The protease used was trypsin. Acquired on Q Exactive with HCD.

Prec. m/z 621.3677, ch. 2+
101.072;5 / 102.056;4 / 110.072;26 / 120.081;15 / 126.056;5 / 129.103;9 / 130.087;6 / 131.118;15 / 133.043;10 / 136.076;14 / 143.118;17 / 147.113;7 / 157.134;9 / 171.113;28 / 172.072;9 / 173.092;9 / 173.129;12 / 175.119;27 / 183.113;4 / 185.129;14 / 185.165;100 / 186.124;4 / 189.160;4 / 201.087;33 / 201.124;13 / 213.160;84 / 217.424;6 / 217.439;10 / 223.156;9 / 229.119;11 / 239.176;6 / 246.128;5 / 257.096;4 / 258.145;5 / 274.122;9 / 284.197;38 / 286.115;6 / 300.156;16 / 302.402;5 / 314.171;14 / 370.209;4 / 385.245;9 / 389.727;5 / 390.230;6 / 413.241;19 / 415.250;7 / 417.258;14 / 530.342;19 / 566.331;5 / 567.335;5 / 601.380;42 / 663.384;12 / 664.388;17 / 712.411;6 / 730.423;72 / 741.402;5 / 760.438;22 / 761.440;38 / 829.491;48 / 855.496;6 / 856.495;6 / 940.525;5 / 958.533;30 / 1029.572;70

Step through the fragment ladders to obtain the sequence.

From precursor m/z 621.3677 and charge 2+, the neutral mass comes to 1240.721 Da.

y series, reading in from the C-terminus, initial value water plus a proton (19.018):
y1 175.119: +156.101 = R
y 417.258: +242.139 = a gap consistent with E + L/I, or K + N
y 530.342: +113.084 = L/I
y 601.380: +71.038 = A
y 730.423: +129.043 = E
y 829.491: +99.068 = V
y 958.533: +129.042 = E
y 1029.572: +71.039 = A
From the last y ion up to MH+: 212.16 = a gap consistent with L/I + V

b ladder, starting at 1.007 for a proton, read from the N-terminus:
b2 213.160: +212.153 = a gap consistent with L/I + V
b3 284.197: +71.037 = A
b4 413.241: +129.044 = E

What the steps support is {212.153}AEVEAL{242.139}R; they leave the rest open. Read L as L or I.

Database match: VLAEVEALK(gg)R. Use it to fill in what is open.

212.153 Da is VL, whose residues add up to 212.152.
242.139 Da is K(gg), whose residues add up to 242.138.
Total: 1240.714 Da calculated, 1240.721 Da from the precursor.

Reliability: 99%
Assigned peaks: 175.119 -> y1 +R, 417.258 -> y2 +K(gg), 530.342 -> y3 +L, 601.380 -> y4 +A, 730.423 -> y5 +E, 829.491 -> y6 +V, 415.250 -> y6(2+), 958.533 -> y7 +E, 1029.572 -> y8 +A, 213.160 -> b2 +VL, 284.197 -> b3 +A, 413.241 -> b4 +E, 712.411 -> y5-18, 940.525 -> y7-18, 185.165 -> a2, 385.245 -> a4, 157.134 -> internal LA-28, 173.092 -> internal AE-28, 185.129 -> internal LA, 201.087 -> internal AE, 201.124 -> internal EV-28, 229.119 -> internal EV, 300.156 -> internal AEV, 314.171 -> internal LAE, 102.056 -> E immonium